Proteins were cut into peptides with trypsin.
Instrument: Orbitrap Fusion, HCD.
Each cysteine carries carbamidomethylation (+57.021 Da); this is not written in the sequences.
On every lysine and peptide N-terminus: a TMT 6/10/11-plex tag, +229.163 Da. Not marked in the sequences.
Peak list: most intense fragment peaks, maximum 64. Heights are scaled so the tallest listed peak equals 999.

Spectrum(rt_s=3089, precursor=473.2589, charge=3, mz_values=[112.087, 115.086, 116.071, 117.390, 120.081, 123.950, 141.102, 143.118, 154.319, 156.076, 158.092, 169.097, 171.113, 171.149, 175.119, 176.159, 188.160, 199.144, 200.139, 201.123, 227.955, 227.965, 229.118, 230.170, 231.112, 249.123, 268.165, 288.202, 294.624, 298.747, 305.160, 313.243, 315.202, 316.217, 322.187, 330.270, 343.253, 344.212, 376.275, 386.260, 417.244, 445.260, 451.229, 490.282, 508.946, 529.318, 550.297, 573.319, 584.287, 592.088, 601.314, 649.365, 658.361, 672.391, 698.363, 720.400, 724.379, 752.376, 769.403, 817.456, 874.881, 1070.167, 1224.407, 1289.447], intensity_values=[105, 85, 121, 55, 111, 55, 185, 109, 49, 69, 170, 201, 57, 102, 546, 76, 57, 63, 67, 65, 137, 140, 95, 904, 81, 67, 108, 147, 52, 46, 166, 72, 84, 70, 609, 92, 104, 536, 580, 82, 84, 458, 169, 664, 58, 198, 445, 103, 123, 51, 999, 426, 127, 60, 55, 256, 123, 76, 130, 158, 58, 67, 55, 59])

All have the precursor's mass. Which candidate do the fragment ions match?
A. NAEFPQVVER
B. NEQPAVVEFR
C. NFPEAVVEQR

Final answer: B, NEQPAVVEFR. Tally of matched b and y ions: 2 for A, 11 for B and 2 for C.

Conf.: 99%
Labelled peaks:
- imm R-NH3, 112.087
- imm F, 120.081
- int PA-CO, 141.102
- int AV-CO, 143.118
- y1-NH3, 158.092
- int PA, 169.097
- int AV, 171.113
- int VV-CO, 171.149
- y1, 175.119
- int VV, 199.144
- int VE-CO, 201.123
- int VE, 229.118
- tag ion, 230.170
- int PAV, 268.165
- y2-NH3, 305.160
- a1, 316.217
- y2, 322.187
- b1, 344.212
- a2, 445.260
- y3, 451.229
- y4, 550.297
- a3, 573.319
- b3-NH3, 584.287
- b3, 601.314
- y5, 649.365
- b4, 698.363
- y6, 720.400
- b5-NH3, 752.376
- b5, 769.403
- y7, 817.456